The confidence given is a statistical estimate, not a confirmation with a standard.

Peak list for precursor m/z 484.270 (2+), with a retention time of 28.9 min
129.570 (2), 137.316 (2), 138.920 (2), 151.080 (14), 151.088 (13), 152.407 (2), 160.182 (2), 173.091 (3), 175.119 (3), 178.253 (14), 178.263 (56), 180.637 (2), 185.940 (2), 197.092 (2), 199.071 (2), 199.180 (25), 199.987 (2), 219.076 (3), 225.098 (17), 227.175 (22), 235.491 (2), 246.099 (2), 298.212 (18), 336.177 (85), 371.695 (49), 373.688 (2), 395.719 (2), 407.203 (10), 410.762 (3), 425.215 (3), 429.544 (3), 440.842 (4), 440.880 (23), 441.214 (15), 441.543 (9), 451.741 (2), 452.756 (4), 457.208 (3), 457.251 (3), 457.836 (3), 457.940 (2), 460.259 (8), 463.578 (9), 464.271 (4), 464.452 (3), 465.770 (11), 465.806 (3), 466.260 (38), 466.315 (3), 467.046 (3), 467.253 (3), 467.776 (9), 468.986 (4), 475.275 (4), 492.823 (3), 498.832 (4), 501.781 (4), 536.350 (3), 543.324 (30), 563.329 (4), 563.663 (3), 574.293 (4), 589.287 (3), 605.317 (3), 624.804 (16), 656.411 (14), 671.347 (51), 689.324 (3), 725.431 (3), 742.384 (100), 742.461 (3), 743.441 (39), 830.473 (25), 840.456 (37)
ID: HSSLPGLTR
Confidence in the match: 99%
Molecular formula: C41H70N14O13; Source protein: DmX-like protein 2 (DMXL2, Q8TDJ6); Order not fixed by the main ion series: P5-T8
Explained peaks:
y(1) 175.119
b(2) 225.098
b(4)-H2O 407.203
b(4) 425.215
y(5) 543.324
y(6) 656.411
y(7)-H2O 725.431
y(7) 743.441
y(8) 830.473

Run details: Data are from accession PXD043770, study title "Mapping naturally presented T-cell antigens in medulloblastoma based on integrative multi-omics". Sample: Homo sapiens. Experimental condition: material: brain tumor tissue; clinical group: medulloblastoma; extract: HLA class I immunoprecipitation (W6/32). The experiment did not involve protease digestion of the sample. Precursors were fragmented using CID; instrument: Orbitrap Fusion Lumos.